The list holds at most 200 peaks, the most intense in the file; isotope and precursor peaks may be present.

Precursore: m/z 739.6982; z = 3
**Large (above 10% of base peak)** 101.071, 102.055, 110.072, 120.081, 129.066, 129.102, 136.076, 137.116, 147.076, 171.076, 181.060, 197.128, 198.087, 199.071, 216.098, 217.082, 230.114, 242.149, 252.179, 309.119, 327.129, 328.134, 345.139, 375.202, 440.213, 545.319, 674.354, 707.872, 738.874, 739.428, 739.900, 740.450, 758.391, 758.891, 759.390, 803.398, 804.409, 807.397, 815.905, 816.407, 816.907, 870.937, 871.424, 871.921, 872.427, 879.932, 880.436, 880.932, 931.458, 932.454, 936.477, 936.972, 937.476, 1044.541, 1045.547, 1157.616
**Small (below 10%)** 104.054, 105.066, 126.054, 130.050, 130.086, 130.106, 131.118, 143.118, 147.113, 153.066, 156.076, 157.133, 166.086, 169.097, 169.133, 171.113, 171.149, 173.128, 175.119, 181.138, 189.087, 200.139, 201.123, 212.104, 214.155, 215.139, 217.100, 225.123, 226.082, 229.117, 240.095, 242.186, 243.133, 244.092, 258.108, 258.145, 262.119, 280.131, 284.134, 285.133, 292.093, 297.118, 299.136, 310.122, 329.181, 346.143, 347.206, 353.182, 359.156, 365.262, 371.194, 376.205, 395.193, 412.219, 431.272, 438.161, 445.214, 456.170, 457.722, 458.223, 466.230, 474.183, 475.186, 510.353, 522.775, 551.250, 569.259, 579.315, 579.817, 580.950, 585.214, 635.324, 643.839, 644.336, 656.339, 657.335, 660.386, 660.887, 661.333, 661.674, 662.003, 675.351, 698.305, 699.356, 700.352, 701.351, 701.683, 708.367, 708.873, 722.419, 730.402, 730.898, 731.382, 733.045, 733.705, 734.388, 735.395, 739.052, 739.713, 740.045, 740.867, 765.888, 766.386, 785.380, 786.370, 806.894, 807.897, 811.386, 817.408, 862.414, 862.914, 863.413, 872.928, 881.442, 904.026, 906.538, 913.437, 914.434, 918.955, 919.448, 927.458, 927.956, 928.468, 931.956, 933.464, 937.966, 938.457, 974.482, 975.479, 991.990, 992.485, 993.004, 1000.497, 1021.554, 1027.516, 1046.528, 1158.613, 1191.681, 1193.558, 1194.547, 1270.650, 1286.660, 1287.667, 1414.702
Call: ESQLQDTQELLQEENRQK at M+1 0.90
Mods: none
Monoisotopic mass: 2215.0717 Da
Source protein: Myosin-9 (MYH9, P35579)
Protein positions: 1307-1324
Observed mass: 2216.073 Da (M+1 peak)
Fragment matches: y(1) +K at 147.113, y(3) +RQ at 431.272, y(4) +N at 545.319, y(5) +E at 674.354, y(6) +E at 803.398, y(7) +Q at 931.458, y(7)^2 at 466.230, y(8) +L at 1044.541, y(8)^2 at 522.775, y(9) +L at 1157.616, y(9)^2 at 579.315, y(10) +E at 1286.660, y(10)^2 at 643.839, y(11)^2 +Q at 707.872, y(12)^2 +T at 758.391, y(13)^2 +D at 815.905, y(14)^2 +Q at 879.932, y(15)^2 +L at 936.477, y(16)^2 +Q at 1000.497, b(2) +ES at 217.082, b(3) +Q at 345.139, b(4) +L at 458.223, y(1)-H2O at 129.102, y(1)-NH3 at 130.086, y(2)-NH3 at 258.145, y(5)-H2O at 656.339, y(6)-NH3 at 786.370, y(7)-NH3 at 914.434, y(7)-NH3^2 at 457.722, y(8)-NH3 at 1027.516, y(10)-NH3^2 at 635.324, y(11)-NH3^2 at 699.356, y(13)-H2O^2 at 806.894, y(13)-NH3^2 at 807.397, y(14)-H2O^2 at 870.937, y(14)-NH3^2 at 871.424, y(15)-NH3^2 at 927.956, y(16)-NH3^2 at 991.990, b(2)-H2O at 199.071, b(3)-H2O at 327.129, b(4)-H2O at 440.213, b(5)-NH3 at 569.259, a(1) at 102.055, a(2) at 189.087, int SQ-H2O at 198.087, int TQ-H2O at 212.104, int QL-CO at 214.155, int EL-CO at 215.139, int SQ at 216.098, int EL-H2O at 225.123, int TQ at 230.114, int QE-H2O at 240.095, int QL at 242.149, int EL at 243.133, int QD at 244.092, int QE at 258.108, int SQL at 329.181, int QEL-H2O at 353.182, int TQE at 359.156, int QEL at 371.194, int DTQE at 474.183, Imm-Q at 101.071, y(1)-H2O 13C at 130.106, int SQ 13C at 217.100, b(3)-H2O 13C at 328.134, b(3) 13C at 346.143, int DTQE 13C at 475.186, y(9)^2 13C at 579.817, y(10)^2 13C at 644.336, y(5) 13C at 675.351, y(11)^2 13C at 708.367, y(11)^2 13C2 at 708.873, y(12)^2 13C at 758.891, y(12)^2 13C2 at 759.390, y(13)-NH3^2 13C at 807.897, y(13)^2 13C at 816.407, y(13)^2 13C2 at 816.907, y(13)^2 13C3 at 817.408, y(14)-NH3^2 13C at 871.921, y(14)-NH3^2 13C2 at 872.427, y(14)-NH3^2 13C3 at 872.928, y(14)^2 13C at 880.436, y(14)^2 13C2 at 880.932, y(7) 13C at 932.454, y(7) 13C2 at 933.464, y(15)^2 13C at 936.972, y(15)^2 13C2 at 937.476, y(16)-NH3^2 13C at 992.485, y(8) 13C at 1045.547, y(9) 13C at 1158.613, y(10) 13C at 1287.667

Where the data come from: The material is from Homo sapiens. Sample details: material: cell lysate; method: SILAC, Q Exactive; silac pair: MCF-10A vs MCF-7. The technique used to fragment the peptides was HCD.